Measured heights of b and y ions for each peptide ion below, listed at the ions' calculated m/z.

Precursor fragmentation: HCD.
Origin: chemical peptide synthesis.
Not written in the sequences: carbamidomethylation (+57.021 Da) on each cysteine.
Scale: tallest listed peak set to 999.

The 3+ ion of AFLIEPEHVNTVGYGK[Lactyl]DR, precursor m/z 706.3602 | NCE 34
175.119: 399 <y1+>
219.113: 999 <b2+>
290.146: 38 <y2+>
332.197: 403 <b3+>
355.677: 30 <y5++>
490.262: 50 <y3+>
547.283: 216 <y4+>
659.331: 282 <y11++>
710.347: 129 <y5+>
723.852: 36 <y12++>
767.368: 819 <y6+>
772.379: 573 <y13++>
836.900: 91 <y14++>
866.437: 241 <y7+>
893.442: 115 <y15++>
949.984: 171 <y16++>
967.484: 237 <y8+>
1081.527: 782 <y9+>
1180.596: 405 <y10+>
1317.655: 155 <y11+>
1446.697: 48 <y12+>
1543.750: 113 <y13+>

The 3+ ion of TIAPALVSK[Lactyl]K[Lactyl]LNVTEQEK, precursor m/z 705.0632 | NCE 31
147.113: 999 <y1+>
215.139: 931 <b2+>
267.132: 70 <y4++>
276.155: 16 <y2+>
286.176: 246 <b3+>
383.229: 65 <b4+>
454.266: 270 <b5+>
480.753: 72 <y8++>
533.257: 158 <y4+>
567.350: 115 <b6+>
580.812: 75 <y9++>
634.304: 303 <y5+>
666.419: 67 <b7+>
724.386: 39 <y11++>
733.373: 288 <y6+>
847.416: 519 <y7+>
855.488: 38 <b15++>
914.507: 190 <y15++>
950.025: 79 <y16++>
953.567: 23 <b9+>
960.500: 283 <y8+>
1160.616: 245 <y9+>
1266.767: 13 <b11+>
1447.764: 208 <y11+>
1546.832: 16 <y12+>
1659.916: 25 <y13+>

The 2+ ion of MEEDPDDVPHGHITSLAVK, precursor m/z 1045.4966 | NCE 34
147.113: 256 <y1+>
246.181: 301 <y2+>
261.090: 555 <b2+>
317.218: 172 <y3+>
390.133: 153 <b3+>
505.160: 320 <b4+>
531.806: 128 <y10++>
580.333: 147 <y11++>
618.382: 142 <y6+>
731.466: 130 <y7+>
793.420: 343 <y15++>
832.267: 113 <b7+>
925.547: 216 <y9+>
931.335: 194 <b8+>
1062.605: 120 <y10+>
1159.658: 999 <y11+>
1258.727: 107 <y12+>
1573.659: 100 <b14+>

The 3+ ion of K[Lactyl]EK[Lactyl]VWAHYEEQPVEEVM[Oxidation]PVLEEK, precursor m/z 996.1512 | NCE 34
147.113: 293 <y1+>
276.155: 159 <y2+>
330.166: 417 <b2+>
405.198: 213 <y3+>
512.267: 284 <b7++>
518.282: 309 <y4+>
530.282: 699 <b3+>
629.350: 312 <b4+>
658.320: 272 <b9++>
714.403: 999 <y6+>
722.841: 159 <b10++>
786.870: 243 <b11++>
861.439: 298 <y7+>
960.507: 118 <y8+>
1023.526: 157 <b7+>
1089.550: 136 <y9+>
1186.589: 171 <b8+>
1218.592: 143 <y10+>
1315.632: 223 <b9+>
1317.661: 194 <y11+>
1414.713: 187 <y12+>
1444.674: 352 <b10+>
1572.733: 393 <b11+>

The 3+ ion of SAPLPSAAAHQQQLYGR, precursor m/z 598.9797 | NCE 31
159.076: 108 <b2+>
175.119: 296 <y1+>
232.140: 82 <y2+>
256.129: 277 <b3+>
369.213: 157 <b4+>
395.204: 125 <y3+>
466.266: 3 <b5+>
508.288: 60 <y4+>
515.265: 29 <y8++>
550.783: 12 <y9++>
580.296: 3 <b12++>
586.302: 25 <y10++>
621.821: 40 <y11++>
636.346: 71 <y5+>
665.337: 100 <y12++>
713.863: 999 <y13++>
770.405: 123 <y14++>
782.399: 19 <b15++>
818.931: 28 <y15++>
892.464: 76 <y7+>
1029.522: 54 <y8+>
1100.560: 46 <y9+>
1171.597: 30 <y10+>

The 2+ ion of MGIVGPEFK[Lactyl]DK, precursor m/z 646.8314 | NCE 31
147.113: 337 <y1+>
189.069: 454 <b2+>
262.140: 66 <y2+>
302.153: 797 <b3+>
401.222: 58 <b4+>
418.213: 177 <y6++>
446.724: 78 <y7++>
458.243: 47 <b5+>
462.256: 193 <y3+>
496.258: 58 <y8++>
552.800: 14 <y9++>
581.311: 8 <y10++>
609.324: 218 <y4+>
684.339: 23 <b7+>
738.367: 32 <y5+>
831.407: 6 <b8+>
835.420: 387 <y6+>
892.441: 999 <y7+>
991.509: 442 <y8+>
1104.594: 12 <y9+>
1161.615: 92 <y10+>

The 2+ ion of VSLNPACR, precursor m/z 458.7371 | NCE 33
175.119: 259 <y1+>
187.108: 151 <b2+>
252.123: 129 <y4++>
300.192: 9 <b3+>
309.145: 13 <y5++>
335.150: 41 <y2+>
406.187: 69 <y3+>
414.235: 12 <b4+>
503.239: 999 <y4+>
617.282: 453 <y5+>
730.366: 308 <y6+>
817.398: 380 <y7+>

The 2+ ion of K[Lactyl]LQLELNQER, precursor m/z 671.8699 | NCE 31
175.119: 296 <y1+>
304.162: 89 <y2+>
314.207: 481 <b2+>
399.242: 2 <b6++>
432.220: 94 <y3+>
442.266: 420 <b3+>
451.241: 5 <y7++>
546.263: 271 <y4+>
555.350: 47 <b4+>
571.812: 15 <y9++>
659.347: 311 <y5+>
684.393: 30 <b5+>
788.390: 509 <y6+>
797.477: 10 <b6+>
901.474: 666 <y7+>
911.520: 8 <b7+>
1029.532: 999 <y8+>
1039.578: 4 <b8+>
1142.616: 213 <y9+>

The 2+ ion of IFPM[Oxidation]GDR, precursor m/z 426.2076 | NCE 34
175.119: 863 <y1+>
261.160: 324 <b2+>
290.146: 19 <y2+>
296.131: 999 <y5++>
347.167: 268 <y3+>
369.666: 59 <y6++>
494.203: 339 <y4+>

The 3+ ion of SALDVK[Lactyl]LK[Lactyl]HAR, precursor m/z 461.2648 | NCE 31
159.076: 999 <b2+>
175.119: 705 <y1+>
192.111: 52 <y3++>
246.156: 393 <y2+>
272.160: 73 <b3+>
348.711: 42 <y5++>
383.215: 669 <y3+>
400.232: 16 <b7++>
448.769: 518 <y6++>
486.256: 21 <b5+>
498.303: 714 <y7++>
555.817: 923 <y8++>
583.331: 565 <y4+>
604.338: 49 <b10++>
612.359: 648 <y9++>
647.878: 264 <y10++>
696.415: 788 <y5+>
896.531: 451 <y6+>
995.600: 92 <y7+>
1110.627: 53 <y8+>

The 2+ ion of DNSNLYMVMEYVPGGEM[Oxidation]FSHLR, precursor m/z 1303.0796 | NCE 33
175.119: 207 <y1+>
230.077: 188 <b2+>
288.203: 135 <y2+>
317.109: 83 <b3+>
425.262: 87 <y3+>
431.152: 219 <b4+>
512.294: 66 <y4+>
544.236: 511 <b5+>
659.362: 73 <y5+>
707.299: 156 <b6+>
806.398: 33 <y6+>
838.340: 152 <b7+>
937.408: 147 <b8+>
1049.483: 67 <y9+>
1146.536: 999 <y10+>
1245.604: 177 <y11+>
1408.668: 192 <y12+>
1537.710: 127 <y13+>
1668.751: 156 <y14+>
1767.819: 56 <y15+>

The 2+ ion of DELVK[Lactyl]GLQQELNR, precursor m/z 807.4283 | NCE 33
175.119: 155 <y1+>
245.077: 589 <b2+>
289.162: 89 <y2+>
358.161: 472 <b3+>
402.246: 77 <y3+>
457.229: 59 <b4+>
531.289: 85 <y4+>
579.317: 55 <y9++>
657.345: 33 <b5+>
659.347: 132 <y5+>
714.367: 29 <b6+>
787.406: 174 <y6+>
900.490: 128 <y7+>
957.511: 999 <y8+>
1157.627: 757 <y9+>
1256.696: 185 <y10+>
1369.780: 28 <y11+>

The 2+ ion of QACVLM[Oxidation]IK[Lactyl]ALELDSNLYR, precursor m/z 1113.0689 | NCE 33
175.119: 999 <y1+>
200.103: 27 <b2+>
338.182: 36 <y2+>
652.341: 166 <y5+>
767.368: 57 <y6+>
880.452: 88 <y7+>
1009.495: 133 <y8+>
1122.579: 149 <y9+>
1193.616: 247 <y10+>
1393.732: 226 <y11+>
1506.816: 116 <y12+>
1653.852: 39 <y13+>

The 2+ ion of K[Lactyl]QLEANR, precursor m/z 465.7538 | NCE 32
175.119: 178 <y1+>
286.158: 37 <b4++>
289.162: 39 <y2+>
301.666: 31 <y5++>
329.182: 229 <b2+>
360.199: 280 <y3+>
442.266: 33 <b3+>
489.242: 822 <y4+>
571.309: 16 <b4+>
602.326: 999 <y5+>
642.346: 11 <b5+>